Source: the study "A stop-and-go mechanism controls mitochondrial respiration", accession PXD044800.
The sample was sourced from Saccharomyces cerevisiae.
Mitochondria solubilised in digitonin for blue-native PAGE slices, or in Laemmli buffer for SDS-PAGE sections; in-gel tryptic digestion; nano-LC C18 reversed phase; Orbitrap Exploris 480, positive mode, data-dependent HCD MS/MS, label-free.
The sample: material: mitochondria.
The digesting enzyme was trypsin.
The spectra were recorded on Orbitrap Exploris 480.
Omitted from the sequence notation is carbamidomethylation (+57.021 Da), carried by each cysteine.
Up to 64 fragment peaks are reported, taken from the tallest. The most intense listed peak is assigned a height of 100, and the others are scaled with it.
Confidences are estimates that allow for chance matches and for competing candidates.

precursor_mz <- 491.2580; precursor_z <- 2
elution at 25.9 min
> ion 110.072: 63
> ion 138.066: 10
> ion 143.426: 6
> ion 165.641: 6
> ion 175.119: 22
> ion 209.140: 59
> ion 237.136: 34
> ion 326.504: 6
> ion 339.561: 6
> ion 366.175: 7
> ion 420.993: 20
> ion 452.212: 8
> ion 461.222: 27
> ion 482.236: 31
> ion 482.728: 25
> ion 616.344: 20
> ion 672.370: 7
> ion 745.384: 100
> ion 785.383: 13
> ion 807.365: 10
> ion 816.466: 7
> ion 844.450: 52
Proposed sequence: HVEAVK[Formyl]DR (fairly confident)
Mass error: -2.5 ppm
Bond coverage: 4 of 7
From protein: ATP synthase subunit 4, mitochondrial (ATP4, P05626)
Location: 134-141
Organism: Saccharomyces cerevisiae
Marked peaks:
> ion 110.072: 63 [imm. H]
> ion 138.066: 10 [?]
> ion 143.426: 6 [?]
> ion 165.641: 6 [?]
> ion 175.119: 22 [y1]
> ion 209.140: 59 [a2]
> ion 237.136: 34 [b2]
> ion 326.504: 6 [?]
> ion 339.561: 6 [?]
> ion 366.175: 7 [b3]
> ion 420.993: 20 [?]
> ion 452.212: 8 [?]
> ion 461.222: 27 [?]
> ion 482.236: 31 [?]
> ion 482.728: 25 [?]
> ion 616.344: 20 [y5]
> ion 672.370: 7 [?]
> ion 745.384: 100 [y6]
> ion 785.383: 13 [?]
> ion 807.365: 10 [?]
> ion 816.466: 7 [?]
> ion 844.450: 52 [y7]